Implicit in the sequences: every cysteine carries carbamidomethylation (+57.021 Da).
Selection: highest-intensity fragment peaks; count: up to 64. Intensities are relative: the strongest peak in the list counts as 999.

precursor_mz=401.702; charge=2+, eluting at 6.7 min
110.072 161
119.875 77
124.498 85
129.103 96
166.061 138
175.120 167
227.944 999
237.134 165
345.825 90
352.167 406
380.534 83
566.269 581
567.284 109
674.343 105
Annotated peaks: 175.120 [y1], 566.269 [y5], 352.167 [y6²⁺], 237.134 [b2], 110.072 [H immonium]
Peptide: VHGNYGR
How sure: probable, 95%
Competing matches: none in contention
Mods: none
Calculated monoisotopic mass: 801.3882 Da
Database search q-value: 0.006
Measured neutral mass: 801.389 Da

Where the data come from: Organisms in this study: Mus musculus and Heterocephalus glaber. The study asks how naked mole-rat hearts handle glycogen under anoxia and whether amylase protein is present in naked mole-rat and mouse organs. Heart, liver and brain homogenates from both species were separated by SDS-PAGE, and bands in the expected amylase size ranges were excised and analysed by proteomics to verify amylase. Conditions of this sample: extract: in-gel tryptic digest. Proteins were subjected to digestion with trypsin. Measured on Orbitrap Exploris 480 (HCD).